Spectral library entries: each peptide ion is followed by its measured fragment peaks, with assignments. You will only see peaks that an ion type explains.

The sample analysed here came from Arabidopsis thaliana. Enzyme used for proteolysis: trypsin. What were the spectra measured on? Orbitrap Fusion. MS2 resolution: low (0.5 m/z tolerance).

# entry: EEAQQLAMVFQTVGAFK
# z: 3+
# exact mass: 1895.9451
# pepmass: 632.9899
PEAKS
120.28/605 = immonium F
129.15/418 = y1-H2O
147.21/329 = y1
276.28/270 = y2-H2O
294.23/274 = y2
350.26/270 = b6^2
422.34/406 = y4
440.20/250 = b4-H2O
521.29/275 = y5
586.32/345 = b5
622.46/761 = y6
681.37/267 = b6-H2O
750.47/563 = y7
770.47/613 = b7
897.55/999 = y8
898.57/571 = y8 isotope
901.45/340 = b8
996.59/326 = y9
Confidence in the match: secure, 99%

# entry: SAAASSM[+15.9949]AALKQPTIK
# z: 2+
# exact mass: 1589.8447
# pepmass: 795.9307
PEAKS
129.18/191 = y1-H2O
147.14/131 = y1
230.17/129 = b3
260.17/106 = y2
440.30/97 = y4-H2O
458.36/242 = y4
586.32/161 = y5
666.49/476 = b14^2
681.40/226 = y13^2
764.17/999 = b9
827.52/127 = y7
898.52/113 = y8
969.62/113 = y9
1133.55/142 = b12
1290.81/106 = y12
Confidence in the match: secure, 99%